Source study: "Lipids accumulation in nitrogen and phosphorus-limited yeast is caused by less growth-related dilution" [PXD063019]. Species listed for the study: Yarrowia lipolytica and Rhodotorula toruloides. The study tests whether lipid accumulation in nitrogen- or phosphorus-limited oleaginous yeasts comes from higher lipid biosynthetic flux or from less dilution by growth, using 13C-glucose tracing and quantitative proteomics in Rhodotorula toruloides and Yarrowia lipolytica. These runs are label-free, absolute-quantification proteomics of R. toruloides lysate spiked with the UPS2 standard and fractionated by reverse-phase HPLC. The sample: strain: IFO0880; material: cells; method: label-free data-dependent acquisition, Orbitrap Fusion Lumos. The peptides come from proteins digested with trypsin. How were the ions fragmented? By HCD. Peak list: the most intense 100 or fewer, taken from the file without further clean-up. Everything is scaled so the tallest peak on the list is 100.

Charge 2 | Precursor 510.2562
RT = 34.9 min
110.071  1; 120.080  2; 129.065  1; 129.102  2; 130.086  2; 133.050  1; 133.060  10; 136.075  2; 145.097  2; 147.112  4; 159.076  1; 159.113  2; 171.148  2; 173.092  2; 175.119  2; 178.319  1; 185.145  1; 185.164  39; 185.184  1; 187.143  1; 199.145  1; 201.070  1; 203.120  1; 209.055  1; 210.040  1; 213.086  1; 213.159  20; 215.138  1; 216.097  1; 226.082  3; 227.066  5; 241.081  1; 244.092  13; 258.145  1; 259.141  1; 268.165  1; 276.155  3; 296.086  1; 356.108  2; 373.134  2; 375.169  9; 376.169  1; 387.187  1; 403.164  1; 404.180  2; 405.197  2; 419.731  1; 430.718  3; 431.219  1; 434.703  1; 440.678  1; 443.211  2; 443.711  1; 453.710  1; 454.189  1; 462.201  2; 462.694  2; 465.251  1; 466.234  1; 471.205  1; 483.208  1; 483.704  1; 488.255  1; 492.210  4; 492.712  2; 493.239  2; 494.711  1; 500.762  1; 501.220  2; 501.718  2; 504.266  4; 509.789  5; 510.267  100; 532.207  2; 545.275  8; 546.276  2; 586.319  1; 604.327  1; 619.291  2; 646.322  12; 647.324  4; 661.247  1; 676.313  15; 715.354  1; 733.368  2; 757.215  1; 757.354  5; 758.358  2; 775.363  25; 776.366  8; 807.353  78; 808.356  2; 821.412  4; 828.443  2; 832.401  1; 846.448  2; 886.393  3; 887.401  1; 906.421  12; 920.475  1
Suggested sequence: IVMGDVEEK (prob. 99%)
Mods: none | Monoisotopic mass: 1018.5005 Da | Precursor mass error: -2.6 ppm | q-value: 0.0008 | Observed mass: 1018.498 Da
Fragment ions: 129.10 is y1-H2O, 130.09 is y1-NH3, 147.11 is y1, 185.16 is a2, 213.16 is b2, 258.15 is y2-H2O, 276.16 is y2, 387.19 is y3-H2O, 403.16 is internal-VMGD, 404.18 is y7++, 405.20 is y3, 453.71 is y8++, 504.27 is y4, 619.29 is y5, 676.31 is y6, 807.35 is y7, 808.36 is y7 isotope, 906.42 is y8